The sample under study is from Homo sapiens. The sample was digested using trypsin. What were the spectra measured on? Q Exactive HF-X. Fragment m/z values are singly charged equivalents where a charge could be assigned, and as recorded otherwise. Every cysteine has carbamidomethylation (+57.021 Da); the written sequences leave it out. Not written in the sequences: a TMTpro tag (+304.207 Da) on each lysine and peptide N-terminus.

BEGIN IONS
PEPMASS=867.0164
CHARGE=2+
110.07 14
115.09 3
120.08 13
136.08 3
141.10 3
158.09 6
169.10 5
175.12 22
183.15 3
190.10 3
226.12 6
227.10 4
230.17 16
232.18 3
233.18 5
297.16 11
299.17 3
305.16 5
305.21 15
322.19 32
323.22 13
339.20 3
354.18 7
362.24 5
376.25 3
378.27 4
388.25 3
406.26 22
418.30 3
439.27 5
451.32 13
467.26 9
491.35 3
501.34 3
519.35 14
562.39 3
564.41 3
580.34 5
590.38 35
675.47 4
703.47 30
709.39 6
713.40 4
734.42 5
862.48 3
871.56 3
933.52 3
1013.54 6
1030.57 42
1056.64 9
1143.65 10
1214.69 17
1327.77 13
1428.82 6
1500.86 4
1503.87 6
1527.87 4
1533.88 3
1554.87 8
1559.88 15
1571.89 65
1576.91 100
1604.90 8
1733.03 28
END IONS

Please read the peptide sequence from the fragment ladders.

In neutral form, the 2+ precursor at m/z 867.0164 has a mass of 1732.018 Da.

y fragments, read from the C-terminus, starting with one water and one proton (19.018):
y1 175.12: +156.10 = R
y2 322.19: +147.07 = F
y ion 734.42: +412.23 = a stretch of undetermined residues
y ion 862.48: +128.06 = Q
y ion 933.52: +71.04 = A
y ion 1030.57: +97.05 = P
y ion 1143.65: +113.08 = L/I
y ion 1214.69: +71.04 = A
y ion 1327.77: +113.08 = L/I
Gap between the last y ion and the whole peptide (MH+): 405.26 = T with the terminal +304.21

b ladder, starting at 1.007 for a proton, read from the N-terminus:
b1 406.26: +405.25 = T with the terminal +304.21
b2 519.35: +113.09 = L/I
b3 590.38: +71.03 = A
b4 703.47: +113.09 = L/I
b6 871.56: +168.09 = a gap that fits A + P (order open)
b8 1056.64: +185.08 = a gap that fits A + N, or G + Q (order open)

Joining the ladders at b 1056.64 and y 734.42: 57.03 = G
Joining the ladders at b 1056.64 and y 322.19: 355.20 = a stretch of undetermined residues

These steps get as far as TLALPAQG(355.20 Da)FR, leaving the gaps open. L = Leu or Ile.

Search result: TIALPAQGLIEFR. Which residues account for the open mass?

355.20 Da is LIE, whose residues add up to 355.211.
Calculated mass 1732.021 Da; observed 1732.018 Da.

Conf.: very high, 99%
Labelled peaks: 175.12 = y1, 322.19 = y2, 734.42 = y6, 862.48 = y7, 933.52 = y8, 467.26 = y8(2+), 1030.57 = y9, 1143.65 = y10, 1214.69 = y11, 1327.77 = y12, 406.26 = b1, 519.35 = b2, 590.38 = b3, 703.47 = b4, 871.56 = b6, 1056.64 = b8, 158.09 = y1-NH3, 305.16 = y2-NH3, 1013.54 = y9-NH3, 501.34 = b2-H2O, 378.27 = a1, 491.35 = a2, 562.39 = a3, 675.47 = a4, 1733.03 = precursor, 141.10 = internal PA-CO, 169.10 = internal PA, 297.16 = internal PAQ, 299.17 = internal QGL, 354.18 = internal PAQG, 580.34 = internal PAQGLI, 120.08 = imm F, 305.21 = intact tag